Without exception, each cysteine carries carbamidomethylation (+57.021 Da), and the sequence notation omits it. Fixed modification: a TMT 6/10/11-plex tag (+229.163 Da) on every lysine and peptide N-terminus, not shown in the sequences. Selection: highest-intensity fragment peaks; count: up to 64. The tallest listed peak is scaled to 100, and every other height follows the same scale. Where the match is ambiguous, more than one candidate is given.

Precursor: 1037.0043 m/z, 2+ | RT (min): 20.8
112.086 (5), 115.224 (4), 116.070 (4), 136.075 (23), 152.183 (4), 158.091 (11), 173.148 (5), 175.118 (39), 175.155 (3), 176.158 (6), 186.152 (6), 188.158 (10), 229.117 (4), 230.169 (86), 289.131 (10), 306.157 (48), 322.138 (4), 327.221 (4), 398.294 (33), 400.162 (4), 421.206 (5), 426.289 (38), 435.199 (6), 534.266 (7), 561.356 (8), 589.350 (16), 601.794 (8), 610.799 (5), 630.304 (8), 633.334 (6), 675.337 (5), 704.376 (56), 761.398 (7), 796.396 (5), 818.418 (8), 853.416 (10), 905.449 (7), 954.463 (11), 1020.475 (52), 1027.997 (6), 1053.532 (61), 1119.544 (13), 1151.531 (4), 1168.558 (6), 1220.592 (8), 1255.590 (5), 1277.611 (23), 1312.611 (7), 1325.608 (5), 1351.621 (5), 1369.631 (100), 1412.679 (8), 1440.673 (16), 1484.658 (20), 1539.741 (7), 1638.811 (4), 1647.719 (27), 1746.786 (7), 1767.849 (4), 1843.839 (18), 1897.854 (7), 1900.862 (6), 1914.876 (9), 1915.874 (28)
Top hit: PVYDGGSDVTGYVVEMR, 99%
PTMs: only the fixed ones
Elemental formula: C88[13C]4H142N21[15N]O30S
Precursor mass error: -7.1 ppm
Intensity explained: 85%
Cleavages seen: 16 of 16
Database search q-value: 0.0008
Fragment assignments: y(13)+ = 1369.631; cleaved tag = 230.169; y(9)+ = 1053.532; b(4)+ = 704.376; b(8)+ = 1020.475; y(2)+ = 306.157; y(1)+ = 175.118; b(2)+ = 426.289; a(2)+ = 398.294; y(15)+ = 1647.719; b(11)+ = 1277.611; imm. Y = 136.075; y(14)+ = 1484.658; b(12)+ = 1440.673; b(3)+ = 589.350; b(9)+ = 1119.544; y(1)-NH3+ = 158.091; y(8)+ = 954.463; y(7)+ = 853.416; y(2)-NH3+ = 289.131; b(10)+ = 1220.592; a(3)+ = 561.356; a(12)+ = 1412.679; b(6)+ = 818.418; y(4)+ = 534.266; b(5)+ = 761.398; y(12)+ = 1312.611; y(16)+ = 1746.786; b(7)+ = 905.449; b(13)+ = 1539.741; prec-H2O++ = 1027.997; y(3)+ = 435.199; y(5)+ = 633.334; y(10)+ = 1168.558; y(13)-H2O+ = 1351.621; y(11)+ = 1255.590; internal-VTGY = 421.206; y(6)+ = 796.396; imm. R-NH3 = 112.086; y(10)-NH3+ = 1151.531; internal-TGY = 322.138; b(15)+ = 1767.849; internal-VE = 229.117; b(14)+ = 1638.811; b(1)+ = 327.221

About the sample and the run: The peptides come from proteins digested with trypsin. Ions fragmented via HCD.